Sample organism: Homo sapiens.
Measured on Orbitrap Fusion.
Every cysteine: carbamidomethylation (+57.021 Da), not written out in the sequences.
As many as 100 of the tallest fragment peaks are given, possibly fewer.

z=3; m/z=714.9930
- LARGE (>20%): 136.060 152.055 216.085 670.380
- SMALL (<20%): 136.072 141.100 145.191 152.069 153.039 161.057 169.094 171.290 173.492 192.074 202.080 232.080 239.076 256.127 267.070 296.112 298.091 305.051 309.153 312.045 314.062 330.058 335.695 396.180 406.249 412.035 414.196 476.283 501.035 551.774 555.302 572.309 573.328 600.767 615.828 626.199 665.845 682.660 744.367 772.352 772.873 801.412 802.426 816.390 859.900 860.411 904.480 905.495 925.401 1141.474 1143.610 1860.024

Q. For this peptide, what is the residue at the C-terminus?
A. R (arginine).

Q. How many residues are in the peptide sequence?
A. A total of 21 residues.

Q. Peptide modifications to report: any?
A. Yes. Reportable: phosphorylation on S1 and a heavy SILAC label on R21.

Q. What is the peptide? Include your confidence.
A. S[Phospho]VSASSGPCSPAAPHPPPPPR[Label:13C(6)15N(4)]
How sure: fairly confident, 95%

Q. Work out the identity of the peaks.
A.
- y6, 670.380
- y8, 904.480
- y15^2, 772.873
- y11^2, 572.309
- y14^2, 744.367
- y16^2, 816.390
- y5, 573.328
- y6^2, 335.695
- y17^2 13C, 860.411
- y4, 476.283
- y17^2, 859.900
- y8 13C, 905.495
- b2, 267.070
- y11, 1143.610
- b5-98, 414.196
- b3-98, 256.127
- b13-98, 1141.474
- y12^2, 615.828
- a2, 239.076
- b2-98, 169.094

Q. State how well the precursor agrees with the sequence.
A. From the calculated m/z, 714.9937, an error of -1.0 ppm follows.

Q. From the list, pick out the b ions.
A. b2.

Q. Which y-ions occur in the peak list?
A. y4, y5, y6, y8, y11, y12, y14, y15, y16 and y17.

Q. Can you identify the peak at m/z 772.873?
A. Identity of m/z 772.873: y15^2 - the last 15 residues (GPCSPAAPHPPPPPR), charge 2+.